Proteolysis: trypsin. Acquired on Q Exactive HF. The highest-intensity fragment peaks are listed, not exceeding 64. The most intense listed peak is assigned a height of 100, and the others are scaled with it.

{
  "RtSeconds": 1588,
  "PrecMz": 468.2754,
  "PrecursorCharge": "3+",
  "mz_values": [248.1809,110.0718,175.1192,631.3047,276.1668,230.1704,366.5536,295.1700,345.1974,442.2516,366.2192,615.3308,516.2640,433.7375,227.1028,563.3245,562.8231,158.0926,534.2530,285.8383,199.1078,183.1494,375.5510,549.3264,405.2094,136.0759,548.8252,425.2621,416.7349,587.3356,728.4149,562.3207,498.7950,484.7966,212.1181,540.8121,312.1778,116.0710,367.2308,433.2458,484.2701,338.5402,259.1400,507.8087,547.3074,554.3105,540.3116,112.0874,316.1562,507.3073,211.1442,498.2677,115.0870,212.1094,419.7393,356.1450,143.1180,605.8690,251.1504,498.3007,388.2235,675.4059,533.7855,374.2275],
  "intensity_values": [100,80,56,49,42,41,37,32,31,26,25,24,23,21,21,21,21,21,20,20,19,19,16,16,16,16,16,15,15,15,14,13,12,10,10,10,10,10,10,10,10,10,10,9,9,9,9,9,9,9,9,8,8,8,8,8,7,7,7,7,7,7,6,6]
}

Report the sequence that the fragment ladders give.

The precursor at m/z 468.2754, charge 3+, has a neutral mass of 1401.804 Da.

Stepping through the y ions from the C-terminus, beginning from water plus a proton (19.018):
y1 175.1192: +156.1014 = R
y2 312.1778: +137.0586 = H
y3 425.2621: +113.0843 = L/I
y4 562.3207: +137.0586 = H
y5 675.4059: +113.0852 = L/I
Intact peptide (MH+) less the final y ion: 727.41 = an unread stretch

The b series goes from the N-terminus, and its starting value is a proton (1.007):
b1 345.1974: +344.1901 = D with the terminal +229.16
b3 516.2640: +171.0666 = maybe G + N; order not shown
b4 615.3308: +99.0668 = V
b5 728.4149: +113.0841 = L/I

Together the steps give [+229.1629]-D{171.0666}VLLHLHR, with each open stretch written as its mass. L stands for leucine or isoleucine, which have the same mass.

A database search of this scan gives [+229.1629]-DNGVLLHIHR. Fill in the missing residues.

171.0666 Da is NG, whose residues add up to 171.064.
Its calculated mass is 1401.804 Da, and the precursor gives 1401.804.

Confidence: 0.99
Assigned peaks:
110.0718	imm(H)
175.1192	y1
230.1704	whole tag
345.1974	b1
615.3308	b4
516.2640	b3
158.0926	y1-17
425.2621	y3
587.3356	a4
728.4149	b5
562.3207	y4
312.1778	y2
112.0874	imm(R-17)
675.4059	y5